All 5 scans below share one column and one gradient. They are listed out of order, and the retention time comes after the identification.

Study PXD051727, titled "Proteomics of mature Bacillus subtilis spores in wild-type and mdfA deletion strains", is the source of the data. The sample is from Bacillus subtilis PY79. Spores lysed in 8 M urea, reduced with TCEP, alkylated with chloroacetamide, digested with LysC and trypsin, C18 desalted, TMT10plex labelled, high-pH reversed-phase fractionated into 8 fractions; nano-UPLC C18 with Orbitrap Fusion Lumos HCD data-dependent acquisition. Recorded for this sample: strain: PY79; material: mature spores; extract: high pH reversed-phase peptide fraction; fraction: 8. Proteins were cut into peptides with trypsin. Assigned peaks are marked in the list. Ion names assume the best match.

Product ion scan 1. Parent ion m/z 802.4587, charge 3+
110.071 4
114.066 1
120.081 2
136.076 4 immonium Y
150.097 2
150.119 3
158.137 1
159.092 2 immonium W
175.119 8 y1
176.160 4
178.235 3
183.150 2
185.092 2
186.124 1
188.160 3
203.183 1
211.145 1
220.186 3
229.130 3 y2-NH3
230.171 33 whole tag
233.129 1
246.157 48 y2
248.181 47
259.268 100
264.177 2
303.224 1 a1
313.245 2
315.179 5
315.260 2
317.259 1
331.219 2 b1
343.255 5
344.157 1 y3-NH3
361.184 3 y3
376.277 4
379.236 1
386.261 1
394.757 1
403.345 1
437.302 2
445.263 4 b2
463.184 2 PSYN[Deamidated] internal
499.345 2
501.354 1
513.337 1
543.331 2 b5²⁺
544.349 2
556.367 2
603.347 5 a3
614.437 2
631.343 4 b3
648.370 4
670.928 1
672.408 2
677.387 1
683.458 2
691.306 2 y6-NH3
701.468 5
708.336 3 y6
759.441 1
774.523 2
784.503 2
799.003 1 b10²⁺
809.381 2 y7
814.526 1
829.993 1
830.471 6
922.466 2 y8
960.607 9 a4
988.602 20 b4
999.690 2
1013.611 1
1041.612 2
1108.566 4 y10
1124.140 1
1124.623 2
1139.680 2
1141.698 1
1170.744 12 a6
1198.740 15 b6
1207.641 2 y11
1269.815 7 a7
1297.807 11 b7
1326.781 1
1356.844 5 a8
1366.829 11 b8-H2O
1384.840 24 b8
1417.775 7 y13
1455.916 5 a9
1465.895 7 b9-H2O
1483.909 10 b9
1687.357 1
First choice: [TMT6plex]-TNWK[TMT6plex]PLVSVITPSYN[Deamidated]AR (prob. 0.99)
Eluted at 80.7 min

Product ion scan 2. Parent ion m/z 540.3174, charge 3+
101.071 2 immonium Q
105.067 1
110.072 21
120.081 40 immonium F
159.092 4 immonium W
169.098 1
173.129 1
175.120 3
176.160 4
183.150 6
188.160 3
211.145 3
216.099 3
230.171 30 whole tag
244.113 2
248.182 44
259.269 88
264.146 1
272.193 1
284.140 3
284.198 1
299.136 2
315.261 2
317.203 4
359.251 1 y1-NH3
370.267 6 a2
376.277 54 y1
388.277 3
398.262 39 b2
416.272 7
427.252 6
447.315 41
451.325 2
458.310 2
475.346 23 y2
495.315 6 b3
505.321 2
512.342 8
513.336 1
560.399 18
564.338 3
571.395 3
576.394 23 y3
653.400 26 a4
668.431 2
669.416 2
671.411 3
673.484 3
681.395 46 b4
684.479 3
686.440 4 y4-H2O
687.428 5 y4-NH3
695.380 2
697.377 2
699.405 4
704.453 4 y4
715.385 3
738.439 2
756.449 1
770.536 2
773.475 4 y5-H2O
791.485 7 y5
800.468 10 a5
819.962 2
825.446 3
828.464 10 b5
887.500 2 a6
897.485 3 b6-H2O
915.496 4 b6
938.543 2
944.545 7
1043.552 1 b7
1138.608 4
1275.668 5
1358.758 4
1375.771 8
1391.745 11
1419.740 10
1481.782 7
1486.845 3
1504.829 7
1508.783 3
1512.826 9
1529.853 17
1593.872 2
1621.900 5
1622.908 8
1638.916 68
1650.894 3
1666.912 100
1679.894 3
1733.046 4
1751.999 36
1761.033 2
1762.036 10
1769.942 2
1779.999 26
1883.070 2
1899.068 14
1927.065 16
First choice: [TMT6plex]-PAPWFSQTVK[TMT6plex] (prob. 0.99)
Eluted at 68.4 min

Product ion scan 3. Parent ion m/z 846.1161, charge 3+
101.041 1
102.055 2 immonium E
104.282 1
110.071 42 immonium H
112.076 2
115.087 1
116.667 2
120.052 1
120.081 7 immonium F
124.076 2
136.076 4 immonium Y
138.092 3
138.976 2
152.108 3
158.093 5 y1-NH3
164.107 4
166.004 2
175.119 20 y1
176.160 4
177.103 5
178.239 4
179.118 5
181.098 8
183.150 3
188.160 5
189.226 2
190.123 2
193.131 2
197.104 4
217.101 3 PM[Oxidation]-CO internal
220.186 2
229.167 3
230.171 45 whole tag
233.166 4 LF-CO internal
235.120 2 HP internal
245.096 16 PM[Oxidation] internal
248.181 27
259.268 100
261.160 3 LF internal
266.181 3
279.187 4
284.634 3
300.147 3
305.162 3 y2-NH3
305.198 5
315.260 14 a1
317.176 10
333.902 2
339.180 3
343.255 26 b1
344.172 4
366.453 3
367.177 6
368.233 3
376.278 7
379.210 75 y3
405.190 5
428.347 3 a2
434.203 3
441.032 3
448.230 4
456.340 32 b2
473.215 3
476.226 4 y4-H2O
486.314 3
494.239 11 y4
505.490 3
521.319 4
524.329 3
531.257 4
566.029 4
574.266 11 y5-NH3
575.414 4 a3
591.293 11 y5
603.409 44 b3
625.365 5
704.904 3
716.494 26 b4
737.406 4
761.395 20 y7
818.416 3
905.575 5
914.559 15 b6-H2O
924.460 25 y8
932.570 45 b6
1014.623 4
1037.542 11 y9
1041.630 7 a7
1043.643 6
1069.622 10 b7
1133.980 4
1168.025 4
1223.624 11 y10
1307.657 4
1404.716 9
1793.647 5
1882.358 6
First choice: [TMT6plex]-ILFLESHPM[Oxidation]WLYGLPN[Deamidated]GFR (prob. 0.98)
Eluted at 106.6 min

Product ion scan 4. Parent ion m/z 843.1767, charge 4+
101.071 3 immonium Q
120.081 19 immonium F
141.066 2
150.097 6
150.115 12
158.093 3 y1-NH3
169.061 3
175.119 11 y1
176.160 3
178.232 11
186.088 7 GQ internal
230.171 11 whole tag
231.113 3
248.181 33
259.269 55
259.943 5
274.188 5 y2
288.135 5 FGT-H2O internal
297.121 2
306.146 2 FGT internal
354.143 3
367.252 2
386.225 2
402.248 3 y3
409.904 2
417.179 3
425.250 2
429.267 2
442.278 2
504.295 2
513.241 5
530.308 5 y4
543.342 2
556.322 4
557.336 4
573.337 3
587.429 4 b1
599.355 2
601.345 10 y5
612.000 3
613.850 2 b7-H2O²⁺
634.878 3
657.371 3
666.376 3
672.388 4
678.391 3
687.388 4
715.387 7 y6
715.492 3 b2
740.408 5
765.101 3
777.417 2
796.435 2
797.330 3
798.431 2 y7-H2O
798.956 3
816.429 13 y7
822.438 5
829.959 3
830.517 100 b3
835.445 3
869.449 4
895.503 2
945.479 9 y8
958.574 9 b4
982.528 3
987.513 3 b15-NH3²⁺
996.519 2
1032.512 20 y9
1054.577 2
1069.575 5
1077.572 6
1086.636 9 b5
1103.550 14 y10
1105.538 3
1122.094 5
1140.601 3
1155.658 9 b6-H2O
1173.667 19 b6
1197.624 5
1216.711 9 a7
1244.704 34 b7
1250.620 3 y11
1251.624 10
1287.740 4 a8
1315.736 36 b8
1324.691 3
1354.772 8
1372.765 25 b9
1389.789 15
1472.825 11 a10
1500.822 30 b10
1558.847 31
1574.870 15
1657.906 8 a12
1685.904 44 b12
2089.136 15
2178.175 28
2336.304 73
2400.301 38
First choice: [TMT6plex]-K[TMT6plex]QN[Deamidated]QQSAAGQGQFGTEFASETNAQQVR (prob. 0.98)
Eluted at 46.4 min

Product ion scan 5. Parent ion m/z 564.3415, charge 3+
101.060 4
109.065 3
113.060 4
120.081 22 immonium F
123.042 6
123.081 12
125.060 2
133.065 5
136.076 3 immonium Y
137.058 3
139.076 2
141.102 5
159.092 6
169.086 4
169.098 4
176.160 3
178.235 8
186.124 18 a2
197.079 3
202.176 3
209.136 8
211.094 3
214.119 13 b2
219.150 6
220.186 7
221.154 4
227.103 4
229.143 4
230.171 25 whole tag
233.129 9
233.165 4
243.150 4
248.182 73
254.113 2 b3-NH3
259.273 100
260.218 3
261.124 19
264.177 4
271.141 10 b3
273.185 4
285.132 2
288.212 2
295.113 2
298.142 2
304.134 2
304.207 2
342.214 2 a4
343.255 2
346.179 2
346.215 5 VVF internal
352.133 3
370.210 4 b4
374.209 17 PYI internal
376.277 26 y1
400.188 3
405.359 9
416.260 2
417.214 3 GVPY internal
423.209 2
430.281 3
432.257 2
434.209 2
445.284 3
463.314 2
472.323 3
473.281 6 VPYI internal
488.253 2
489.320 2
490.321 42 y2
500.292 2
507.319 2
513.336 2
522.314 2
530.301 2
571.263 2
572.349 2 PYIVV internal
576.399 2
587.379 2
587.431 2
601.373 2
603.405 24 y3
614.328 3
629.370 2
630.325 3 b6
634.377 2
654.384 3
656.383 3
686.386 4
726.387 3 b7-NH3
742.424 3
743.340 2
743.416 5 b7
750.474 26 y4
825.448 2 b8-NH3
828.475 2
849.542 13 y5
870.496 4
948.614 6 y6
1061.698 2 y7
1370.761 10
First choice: NVGVPYIVVFLNK[TMT6plex] (prob. 0.99)
Eluted at 100.7 min